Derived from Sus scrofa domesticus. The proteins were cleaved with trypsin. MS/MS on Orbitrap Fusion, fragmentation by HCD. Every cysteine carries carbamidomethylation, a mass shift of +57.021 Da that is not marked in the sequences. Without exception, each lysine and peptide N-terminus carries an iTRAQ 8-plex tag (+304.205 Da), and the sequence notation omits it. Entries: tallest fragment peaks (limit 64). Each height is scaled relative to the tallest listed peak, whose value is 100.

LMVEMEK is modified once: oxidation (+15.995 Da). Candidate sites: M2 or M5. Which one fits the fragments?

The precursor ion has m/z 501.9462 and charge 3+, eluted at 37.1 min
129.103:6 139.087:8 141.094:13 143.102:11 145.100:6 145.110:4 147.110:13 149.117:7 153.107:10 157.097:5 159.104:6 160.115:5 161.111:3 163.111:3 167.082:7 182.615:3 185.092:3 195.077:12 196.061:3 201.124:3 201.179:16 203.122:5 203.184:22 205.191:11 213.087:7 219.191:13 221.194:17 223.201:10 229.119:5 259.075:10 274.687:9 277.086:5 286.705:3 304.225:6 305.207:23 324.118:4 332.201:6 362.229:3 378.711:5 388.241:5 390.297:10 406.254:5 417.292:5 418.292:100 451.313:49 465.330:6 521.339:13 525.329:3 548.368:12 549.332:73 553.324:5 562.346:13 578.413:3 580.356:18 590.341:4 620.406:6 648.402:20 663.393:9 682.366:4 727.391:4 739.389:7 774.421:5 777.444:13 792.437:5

Checked against b2 at 549.332, b3 at 648.402 and b4 at 777.444: M5 fits, no fit for M2. The modification is located at M5, i.e. LMVEM[+15.9949]EK.

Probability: 0.99
Peak annotations: [(201.124, "int(VE-CO)"), (229.119, "int(VE)"), (390.297, "a1"), (418.292, "b1"), (451.313, "y1"), (521.339, "a2"), (549.332, "b2"), (562.346, "y2-H2O"), (580.356, "y2"), (620.406, "a3"), (648.402, "b3"), (663.393, "y3-CH4SO"), (727.391, "y3"), (777.444, "b4"), (792.437, "y4-CH4SO")]